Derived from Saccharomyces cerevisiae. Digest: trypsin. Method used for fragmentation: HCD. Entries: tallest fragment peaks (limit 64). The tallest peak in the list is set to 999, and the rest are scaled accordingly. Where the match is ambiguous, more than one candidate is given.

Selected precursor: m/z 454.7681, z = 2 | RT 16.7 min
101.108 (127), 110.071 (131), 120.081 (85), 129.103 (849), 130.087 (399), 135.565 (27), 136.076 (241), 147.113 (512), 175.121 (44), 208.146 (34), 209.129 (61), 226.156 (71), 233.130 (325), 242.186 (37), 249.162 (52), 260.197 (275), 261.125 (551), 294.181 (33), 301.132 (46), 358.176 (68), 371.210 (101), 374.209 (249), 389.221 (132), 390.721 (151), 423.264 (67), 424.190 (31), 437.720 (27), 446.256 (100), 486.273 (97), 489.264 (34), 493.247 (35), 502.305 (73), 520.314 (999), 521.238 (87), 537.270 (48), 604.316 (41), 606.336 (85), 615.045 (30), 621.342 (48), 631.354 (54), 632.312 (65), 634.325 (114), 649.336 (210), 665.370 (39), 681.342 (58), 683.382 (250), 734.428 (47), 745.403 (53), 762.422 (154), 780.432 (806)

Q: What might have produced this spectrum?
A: KPYPYLK, almost certain

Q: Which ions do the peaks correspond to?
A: y1 147.113; y2 260.197; y3 423.264; y4 520.314; y5 683.382; y6 780.432; y6²⁺ 390.721; b2 226.156; b3 389.221; b4 486.273; b5 649.336; b6 762.422; y1-H2O 129.103; y1-NH3 130.087; y2-H2O 242.186; y4-H2O 502.305; b2-H2O 208.146; b2-NH3 209.129; b3-H2O 371.210; b5-NH3 632.312; b6-NH3 745.403; a1 101.108; a5 621.342; a6 734.428; precursor-NH3²⁺ 446.256; PY-CO internal 233.130; PY internal 261.125; PYP internal 358.176; PYL internal 374.209; YPY internal 424.190; PYPY internal 521.238; YPYL internal 537.270; PYPYL internal 634.325; immonium Y 136.076

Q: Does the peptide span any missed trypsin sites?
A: Zero.

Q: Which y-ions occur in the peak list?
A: y1, y2, y3, y4, y5 and y6.